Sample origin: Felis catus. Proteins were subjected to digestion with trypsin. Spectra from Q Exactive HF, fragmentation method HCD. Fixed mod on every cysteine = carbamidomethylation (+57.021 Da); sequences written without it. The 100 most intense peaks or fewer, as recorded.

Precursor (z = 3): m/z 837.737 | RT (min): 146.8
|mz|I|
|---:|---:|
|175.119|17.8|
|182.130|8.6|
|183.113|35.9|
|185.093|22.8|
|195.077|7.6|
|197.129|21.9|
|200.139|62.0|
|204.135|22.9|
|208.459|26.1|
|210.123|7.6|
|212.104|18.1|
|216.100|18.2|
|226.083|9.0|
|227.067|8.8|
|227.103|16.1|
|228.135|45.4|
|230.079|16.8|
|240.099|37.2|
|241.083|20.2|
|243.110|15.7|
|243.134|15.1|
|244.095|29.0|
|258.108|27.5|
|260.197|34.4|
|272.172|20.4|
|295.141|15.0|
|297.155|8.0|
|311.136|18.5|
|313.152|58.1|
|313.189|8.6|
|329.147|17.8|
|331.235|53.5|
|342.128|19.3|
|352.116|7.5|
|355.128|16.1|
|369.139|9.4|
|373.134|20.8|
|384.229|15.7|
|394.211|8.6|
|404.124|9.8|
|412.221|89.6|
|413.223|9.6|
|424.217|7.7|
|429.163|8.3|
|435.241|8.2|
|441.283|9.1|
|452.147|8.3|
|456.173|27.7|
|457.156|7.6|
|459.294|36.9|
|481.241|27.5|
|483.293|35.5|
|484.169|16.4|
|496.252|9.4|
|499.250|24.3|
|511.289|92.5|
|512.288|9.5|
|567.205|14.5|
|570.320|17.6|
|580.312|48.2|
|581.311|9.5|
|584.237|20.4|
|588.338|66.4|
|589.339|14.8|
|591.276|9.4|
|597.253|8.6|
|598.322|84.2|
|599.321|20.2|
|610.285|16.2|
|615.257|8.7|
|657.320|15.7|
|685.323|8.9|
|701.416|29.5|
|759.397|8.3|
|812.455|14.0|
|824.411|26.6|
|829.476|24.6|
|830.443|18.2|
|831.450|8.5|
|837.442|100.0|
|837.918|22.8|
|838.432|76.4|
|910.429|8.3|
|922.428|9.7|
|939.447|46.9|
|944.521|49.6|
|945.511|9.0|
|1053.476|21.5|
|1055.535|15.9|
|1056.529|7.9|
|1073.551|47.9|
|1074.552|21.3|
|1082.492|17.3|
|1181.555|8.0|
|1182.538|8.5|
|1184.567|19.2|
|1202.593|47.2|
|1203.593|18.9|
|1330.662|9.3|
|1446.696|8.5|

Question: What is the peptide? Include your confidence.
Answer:
- VPSQVSPEDNQQEEDQIEQAIK (confidence 98%)

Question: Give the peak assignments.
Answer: 260.197 (y2), 331.235 (y3), 459.294 (y4), 588.338 (y5), 701.416 (y6), 829.476 (y7), 944.521 (y8), 1073.551 (y9), 1202.593 (y10), 1330.662 (y11), 197.129 (b2), 412.221 (b4), 511.289 (b5), 598.322 (b6), 824.411 (b8), 939.447 (b9), 1053.476 (b10), 1181.555 (b11), 441.283 (y4-H2O), 570.320 (y5-H2O), 812.455 (y7-NH3), 1055.535 (y9-H2O), 1184.567 (y10-H2O), 657.320 (y11-NH3++), 394.211 (b4-H2O), 580.312 (b6-H2O), 922.428 (b9-NH3), 384.229 (a4), 483.293 (a5), 185.093 (PS internal), 200.139 (QV-CO internal), 216.100 (SQ internal), 227.103 (PE internal), 228.135 (QV internal), 230.079 (DN internal), 240.099 (QE-H2O internal), 243.110 (NQ internal), 243.134 (IE internal), 244.095 (DQ internal), 258.108 (QE internal), 295.141 (PSQ-H2O internal), 311.136 (EQA-H2O internal), 313.152 (PSQ internal), 313.189 (QAI internal), 329.147 (EQA internal), 342.128 (PED internal), 355.128 (EDQ-H2O internal), 373.134 (EDQ internal), 429.163 (SPED internal), 456.173 (PEDN internal), 499.250 (QIEQ internal), 584.237 (PEDNQ internal), 413.223 (b4 13C), 512.288 (b5 13C), 581.311 (b6-H2O 13C), 589.339 (y5 13C), 599.321 (b6 13C), 1056.529 (y9-H2O 13C), 1074.552 (y9 13C), 1203.593 (y10 13C)

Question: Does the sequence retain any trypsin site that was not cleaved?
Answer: It has none.

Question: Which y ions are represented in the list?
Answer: y2, y3, y4, y5, y6, y7, y8, y9, y10 and y11.